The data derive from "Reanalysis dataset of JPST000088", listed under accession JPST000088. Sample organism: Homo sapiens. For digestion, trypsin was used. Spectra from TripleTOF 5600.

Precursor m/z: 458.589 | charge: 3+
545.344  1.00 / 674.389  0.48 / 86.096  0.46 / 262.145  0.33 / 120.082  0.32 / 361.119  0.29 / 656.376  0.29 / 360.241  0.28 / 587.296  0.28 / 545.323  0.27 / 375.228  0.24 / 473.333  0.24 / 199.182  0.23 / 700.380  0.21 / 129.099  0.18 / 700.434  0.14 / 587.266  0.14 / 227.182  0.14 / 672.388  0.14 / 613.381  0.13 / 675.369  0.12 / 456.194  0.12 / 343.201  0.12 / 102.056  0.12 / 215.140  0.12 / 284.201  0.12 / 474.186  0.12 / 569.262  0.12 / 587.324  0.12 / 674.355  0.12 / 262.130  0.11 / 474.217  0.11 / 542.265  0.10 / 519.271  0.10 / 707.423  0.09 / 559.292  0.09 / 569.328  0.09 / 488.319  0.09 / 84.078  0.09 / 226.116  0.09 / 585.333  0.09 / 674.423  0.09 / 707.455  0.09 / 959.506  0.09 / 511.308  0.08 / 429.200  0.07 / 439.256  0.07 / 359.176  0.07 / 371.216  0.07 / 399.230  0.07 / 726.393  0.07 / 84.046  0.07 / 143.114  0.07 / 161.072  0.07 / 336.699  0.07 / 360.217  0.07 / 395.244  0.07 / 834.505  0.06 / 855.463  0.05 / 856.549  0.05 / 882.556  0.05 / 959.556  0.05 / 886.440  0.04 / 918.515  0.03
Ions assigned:
m/z 84.046: imm(E-H2O)
m/z 86.096: imm(L/I)
m/z 102.056: imm(E)
m/z 199.182: a2+
m/z 227.182: b2+
m/z 262.145: y2+
m/z 284.201: b3+
m/z 375.228: y3+
m/z 399.230: int. GLID
m/z 488.319: y4+
m/z 545.323: y5+
m/z 587.296: b6+
m/z 656.376: y6-H2O+
m/z 672.388: a7+
m/z 674.389: y6+
m/z 700.380: b7+
m/z 886.440: b9+
m/z 959.506: y9+
Top hit: LLGMGDIEGLIDK (prob. 0.99)
PTMs: none; Organism: Homo sapiens; Residues whose order the peaks leave open: G5-D6, D12-K13